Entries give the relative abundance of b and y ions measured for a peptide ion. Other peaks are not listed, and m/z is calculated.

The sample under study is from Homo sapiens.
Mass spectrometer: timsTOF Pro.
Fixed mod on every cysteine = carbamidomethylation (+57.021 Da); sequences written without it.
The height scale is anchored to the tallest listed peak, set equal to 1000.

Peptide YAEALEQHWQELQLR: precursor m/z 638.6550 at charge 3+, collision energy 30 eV
235.108, Intensität 750 b2
364.150, Intensität 521 b3
416.262, Intensität 472 y3
435.187, Intensität 514 b4
471.719, Intensität 667 b8++
529.346, Intensität 542 y4
548.271, Intensität 479 b5
555.296, Intensität 722 y8++
564.759, Intensität 681 b9++
619.325, Intensität 604 y9++
628.788, Intensität 347 b10++
658.388, Intensität 451 y5
683.847, Intensität 618 y10++
740.389, Intensität 715 y11++
775.907, Intensität 799 y12++
786.447, Intensität 562 y6
805.373, Intensität 347 b7
840.429, Intensität 1000 y13++
875.947, Intensität 410 y14++
972.526, Intensität 368 y7
1109.585, Intensität 76 y8

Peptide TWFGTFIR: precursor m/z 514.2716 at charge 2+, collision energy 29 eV
288.134, Intensität 265 b2
288.203, Intensität 221 y2
435.203, Intensität 195 b3
536.319, Intensität 173 y4
593.341, Intensität 334 y5
740.409, Intensität 1000 y6
926.488, Intensität 243 y7

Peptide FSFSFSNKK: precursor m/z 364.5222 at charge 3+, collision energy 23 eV
235.108, Intensität 600 b2
275.208, Intensität 1000 y2
389.251, Intensität 217 y3
472.745, Intensität 592 y8++
476.283, Intensität 658 y4
623.351, Intensität 642 y5
710.383, Intensität 517 y6
857.452, Intensität 517 y7

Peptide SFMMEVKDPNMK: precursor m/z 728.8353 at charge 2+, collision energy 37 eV
235.108, Intensität 236 b2
366.148, Intensität 674 b3
489.249, Intensität 101 y4
497.189, Intensität 517 b4
604.276, Intensität 337 y5
626.231, Intensität 652 b5
732.371, Intensität 461 y6
831.439, Intensität 607 y7
960.482, Intensität 719 y8
968.422, Intensität 1000 b8
1091.522, Intensität 506 y9

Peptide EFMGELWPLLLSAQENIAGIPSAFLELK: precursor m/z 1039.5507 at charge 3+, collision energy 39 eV
408.159, Intensität 423 b3
502.324, Intensität 469 y4
594.223, Intensität 631 b5
649.392, Intensität 392 y5
707.307, Intensität 869 b6
720.429, Intensität 223 y6
807.461, Intensität 331 y7
893.386, Intensität 485 b7
894.481, Intensität 569 y17++
904.514, Intensität 1000 y8
1007.565, Intensität 516 y19++
1074.619, Intensität 800 y10
1103.523, Intensität 277 b9
1112.633, Intensität 377 y21++
1145.656, Intensität 584 y11
1258.741, Intensität 85 y12

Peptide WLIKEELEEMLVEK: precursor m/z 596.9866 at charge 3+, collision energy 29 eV
276.155, Intensität 1000 y2
300.171, Intensität 448 b2
375.224, Intensität 873 y3
439.220, Intensität 649 y7++
488.308, Intensität 276 y4
495.762, Intensität 724 y8++
585.806, Intensität 687 b9++
619.348, Intensität 418 y5
651.326, Intensität 828 b10++
688.853, Intensität 754 y11++
745.395, Intensität 649 y12++
748.391, Intensität 604 y6
799.435, Intensität 306 b6
801.937, Intensität 448 y13++
821.923, Intensität 381 b13++
877.434, Intensität 254 y7
912.519, Intensität 291 b7
990.518, Intensität 381 y8
1248.603, Intensität 485 y10

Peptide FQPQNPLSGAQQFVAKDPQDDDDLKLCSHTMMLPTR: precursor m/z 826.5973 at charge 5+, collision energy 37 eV
276.134, Intensität 669 b2
373.219, Intensität 677 y3
486.303, Intensität 551 y4
501.246, Intensität 457 b4
615.289, Intensität 638 b5
617.280, Intensität 834 y10++
617.344, Intensität 708 y5
737.870, Intensität 630 y12++
748.384, Intensität 449 y6
825.425, Intensität 449 b7
849.432, Intensität 205 y7
851.925, Intensität 559 y14++
909.439, Intensität 662 y15++
966.952, Intensität 575 y16++
969.479, Intensität 693 b9
986.491, Intensität 79 y8
1024.466, Intensität 543 y17++
1040.516, Intensität 409 b10
1073.523, Intensität 1000 y9
1168.575, Intensität 527 b11
1194.535, Intensität 378 y20++
1233.554, Intensität 79 y10
1296.633, Intensität 606 b12

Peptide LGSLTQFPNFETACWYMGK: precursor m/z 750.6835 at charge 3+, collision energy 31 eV
422.678, Intensität 620 y6++
458.196, Intensität 415 y7++
498.238, Intensität 620 y4
600.335, Intensität 608 b6
646.776, Intensität 597 y10++
684.317, Intensität 304 y5
747.404, Intensität 749 b7
752.323, Intensität 567 y12++
825.858, Intensität 1000 y13++
844.348, Intensität 398 y6
915.385, Intensität 205 y7
958.499, Intensität 246 b9
1016.433, Intensität 357 y8
1105.568, Intensität 263 b10
1406.587, Intensität 310 y11

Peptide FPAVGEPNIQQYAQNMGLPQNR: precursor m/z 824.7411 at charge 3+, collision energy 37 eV
257.640, Intensität 332 y4++
289.162, Intensität 179 y2
415.234, Intensität 172 b4
417.220, Intensität 132 y3
472.255, Intensität 176 b5
514.273, Intensität 689 y4
601.298, Intensität 483 b6
627.357, Intensität 226 y5
684.379, Intensität 1000 y6
698.351, Intensität 132 b7
710.344, Intensität 288 y12++
774.373, Intensität 282 y13++
812.394, Intensität 182 b8
815.419, Intensität 122 y7
830.915, Intensität 292 y14++
925.478, Intensität 129 b9
929.462, Intensität 204 y8
1029.495, Intensität 285 y18++
1053.536, Intensität 295 b10
1057.521, Intensität 304 y9
1128.558, Intensität 310 y10
1181.595, Intensität 194 b11
1291.621, Intensität 229 y11
1415.695, Intensität 97 b13
1419.680, Intensität 317 y12

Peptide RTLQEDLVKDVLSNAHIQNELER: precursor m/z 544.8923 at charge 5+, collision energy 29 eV
258.156, Intensität 559 b2
304.162, Intensität 603 y2
371.240, Intensität 1000 b3
417.246, Intensität 895 y3
499.299, Intensität 522 b4
519.770, Intensität 907 y8++
546.288, Intensität 453 y4
555.289, Intensität 516 y9++
599.825, Intensität 137 b10++
628.341, Intensität 590 b5
649.359, Intensität 348 b11++
655.826, Intensität 422 y11++
660.331, Intensität 484 y5
705.901, Intensität 590 b12++
743.368, Intensität 460 b6
749.417, Intensität 497 b13++
788.390, Intensität 497 y6
819.416, Intensität 696 y14++
856.452, Intensität 472 b7
883.463, Intensität 435 y15++
901.474, Intensität 248 y7
910.487, Intensität 677 b16++
955.521, Intensität 360 b8
967.029, Intensität 348 b17++
1038.533, Intensität 466 y8
1198.643, Intensität 342 b10

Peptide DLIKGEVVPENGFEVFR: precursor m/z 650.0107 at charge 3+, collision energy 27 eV
342.202, Intensität 294 b3
434.719, Intensität 108 y7++
476.279, Intensität 255 b9++
527.319, Intensität 161 b5
540.800, Intensität 461 b10++
547.767, Intensität 1000 y9++
550.298, Intensität 388 y4
626.333, Intensität 311 b12++
656.361, Intensität 294 b6
697.367, Intensität 332 y5
754.388, Intensität 178 y6
755.430, Intensität 318 b7
854.498, Intensität 612 b8
868.431, Intensität 241 y7
887.457, Intensität 245 b16++
1094.526, Intensität 192 y9

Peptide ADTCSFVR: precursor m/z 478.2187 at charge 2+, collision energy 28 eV
274.187, Intensität 401 y2
288.119, Intensität 545 b3
421.256, Intensität 727 y3
508.288, Intensität 775 y4
668.318, Intensität 1000 y5
769.366, Intensität 690 y6
884.393, Intensität 353 y7

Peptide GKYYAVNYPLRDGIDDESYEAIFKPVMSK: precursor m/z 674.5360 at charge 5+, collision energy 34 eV
349.187, Intensität 667 b3
365.185, Intensität 1000 y3
418.739, Intensität 642 y7++
510.799, Intensität 252 y9++
561.307, Intensität 342 y5
583.287, Intensität 821 b5
585.303, Intensität 471 b10++
682.356, Intensität 187 b6
689.401, Intensität 260 y6
836.470, Intensität 455 y7
863.433, Intensität 967 b15++
949.554, Intensität 179 y8
1056.515, Intensität 447 b9

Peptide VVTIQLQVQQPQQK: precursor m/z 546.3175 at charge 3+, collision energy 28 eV
275.171, Intensität 385 y2
300.192, Intensität 402 b3
378.704, Intensität 592 y6++
403.230, Intensität 569 y3
413.276, Intensität 368 b4
500.283, Intensität 1000 y4
541.334, Intensität 558 b5
628.341, Intensität 770 y5
654.419, Intensität 477 b6
756.400, Intensität 305 y6
782.477, Intensität 345 b7
855.468, Intensität 437 y7
881.545, Intensität 327 b8
983.527, Intensität 241 y8